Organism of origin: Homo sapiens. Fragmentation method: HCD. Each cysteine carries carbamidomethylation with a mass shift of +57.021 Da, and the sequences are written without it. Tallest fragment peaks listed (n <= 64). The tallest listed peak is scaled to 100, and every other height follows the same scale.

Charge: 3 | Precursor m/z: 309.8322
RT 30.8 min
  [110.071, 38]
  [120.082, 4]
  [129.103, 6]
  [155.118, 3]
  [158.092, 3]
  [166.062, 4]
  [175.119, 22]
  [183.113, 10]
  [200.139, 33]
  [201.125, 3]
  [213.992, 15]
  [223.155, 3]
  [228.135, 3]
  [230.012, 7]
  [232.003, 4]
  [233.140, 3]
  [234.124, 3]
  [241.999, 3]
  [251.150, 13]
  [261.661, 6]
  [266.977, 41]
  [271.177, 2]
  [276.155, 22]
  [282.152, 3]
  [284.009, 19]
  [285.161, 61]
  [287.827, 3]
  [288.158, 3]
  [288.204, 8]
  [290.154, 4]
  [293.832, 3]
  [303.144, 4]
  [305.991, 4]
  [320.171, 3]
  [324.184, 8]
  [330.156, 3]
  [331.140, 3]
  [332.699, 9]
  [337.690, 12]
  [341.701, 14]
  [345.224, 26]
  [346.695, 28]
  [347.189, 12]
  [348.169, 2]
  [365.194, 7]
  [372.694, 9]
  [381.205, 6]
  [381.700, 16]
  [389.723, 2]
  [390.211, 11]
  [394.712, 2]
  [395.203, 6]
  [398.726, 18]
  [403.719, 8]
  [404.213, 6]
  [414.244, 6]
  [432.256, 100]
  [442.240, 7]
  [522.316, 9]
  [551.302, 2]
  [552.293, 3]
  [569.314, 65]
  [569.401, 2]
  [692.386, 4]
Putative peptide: MNLHSGLR, 99%
Modified residues: none | Elemental formula: C38H66N14O11S | Error: -0.9 ppm | Cleavages seen: 7 of 7 | Observed mass: 926.475 Da
Fragment ions: 175.119 = y1; 288.204 = y2; 345.224 = y3; 432.256 = y4; 569.314 = y5; 285.161 = y5²⁺; 341.701 = y6²⁺; 228.135 = y6³⁺; 398.726 = y7²⁺; 158.092 = y1-NH3; 271.177 = y2-NH3; 414.244 = y4-H2O; 551.302 = y5-H2O; 552.293 = y5-NH3; 276.155 = y5-H2O²⁺; 332.699 = y6-H2O²⁺; 389.723 = y7-H2O²⁺; 390.211 = y7-NH3²⁺; 223.155 = internal LH-CO; 251.150 = internal LH; 365.194 = internal NLH; 395.203 = internal LHSG; 110.071 = imm. H